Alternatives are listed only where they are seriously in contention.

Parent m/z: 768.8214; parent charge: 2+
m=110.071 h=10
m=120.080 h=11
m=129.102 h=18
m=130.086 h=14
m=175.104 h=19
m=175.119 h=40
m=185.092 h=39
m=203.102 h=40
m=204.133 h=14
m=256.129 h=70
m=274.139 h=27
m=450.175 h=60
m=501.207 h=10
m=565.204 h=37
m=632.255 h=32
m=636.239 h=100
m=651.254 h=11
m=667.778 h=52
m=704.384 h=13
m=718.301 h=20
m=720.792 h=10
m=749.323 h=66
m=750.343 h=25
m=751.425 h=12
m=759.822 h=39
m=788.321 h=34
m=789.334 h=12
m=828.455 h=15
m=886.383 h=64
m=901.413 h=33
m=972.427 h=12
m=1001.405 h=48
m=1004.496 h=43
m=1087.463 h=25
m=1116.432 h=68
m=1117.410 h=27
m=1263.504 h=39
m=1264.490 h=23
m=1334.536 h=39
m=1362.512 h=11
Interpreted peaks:
y1 +R: 175.119
y3 +C[Carbamidomethyl]D: 450.175
y4 +D: 565.204
y5 +A: 636.239
y6 +L: 749.323
y7 +H: 886.383
y8 +D: 1001.405
y8++: 501.207
y9 +D: 1116.432
y10 +F: 1263.504
y10++: 632.255
y11 +A: 1334.536
y11++: 667.778
y12++ +T: 718.301
b2 +TT: 203.102
b3 +A: 274.139
b6 +FDD: 651.254
b7 +H: 788.321
b8 +L: 901.413
b9 +A: 972.427
b10 +D: 1087.463
b12 +C[Carbamidomethyl]D: 1362.512
b2-H2O: 185.092
b3-H2O: 256.129
a2: 175.104
precursor-H2O++: 759.822
immonium H: 110.071
immonium F: 120.080
Suggested sequence: TTAFDDHLADC[Carbamidomethyl]DR
Estimated probability: 99%
Also possible: none close
Modified residues: carbamidomethylation on C11
Elemental formula: C62H93N19O25S
Mass error: -1.8 ppm
Cleavages seen: 11 of 12
Neutral mass: 1535.628 Da
Order not fixed by the main ion series: C11-D12

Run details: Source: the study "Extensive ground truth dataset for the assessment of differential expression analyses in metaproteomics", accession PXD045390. enzyme=trypsin. Instrument: Orbitrap Exploris 480; fragmentation: HCD.